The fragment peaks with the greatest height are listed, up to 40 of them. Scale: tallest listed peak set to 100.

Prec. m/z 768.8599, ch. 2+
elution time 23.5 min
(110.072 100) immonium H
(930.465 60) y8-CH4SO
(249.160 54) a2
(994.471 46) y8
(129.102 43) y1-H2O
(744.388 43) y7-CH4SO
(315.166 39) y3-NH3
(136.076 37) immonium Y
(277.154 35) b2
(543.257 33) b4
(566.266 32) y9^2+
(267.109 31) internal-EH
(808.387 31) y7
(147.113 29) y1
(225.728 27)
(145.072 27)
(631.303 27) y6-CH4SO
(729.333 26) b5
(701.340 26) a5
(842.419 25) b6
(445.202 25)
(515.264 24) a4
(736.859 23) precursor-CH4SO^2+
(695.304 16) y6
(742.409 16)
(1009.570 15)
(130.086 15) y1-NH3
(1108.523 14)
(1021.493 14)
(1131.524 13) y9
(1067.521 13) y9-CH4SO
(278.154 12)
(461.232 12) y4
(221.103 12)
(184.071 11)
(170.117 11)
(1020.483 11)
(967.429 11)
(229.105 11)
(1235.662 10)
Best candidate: YLEHWLSM(ox)EGQK, very high, 99%
PTMs: oxidation on M8
Formula: C69H101N17O21S
Calculated mass: 1535.7079 Da
Explained intensity: 79%
Bond coverage: 7 of 11
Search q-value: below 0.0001
Protein match: Phosphoenolpyruvate carboxykinase [GTP], mitochondrial (Pck2, Q8BH04)
Protein's organism: Mus musculus
Measured neutral mass: 1535.705 Da
Stretches of unproven order: Y1-L2, S7-M8, E9-Q11

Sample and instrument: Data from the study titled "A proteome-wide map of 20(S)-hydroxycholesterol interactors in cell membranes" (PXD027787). Species sampled: Mus musculus. Recorded for this sample: strain: NIH3T3; material: cell lysate; extract: biotinylated 20(S)-hydroxycholesterol probe pulldown. The digestion used trypsin. The fragmentation method was HCD.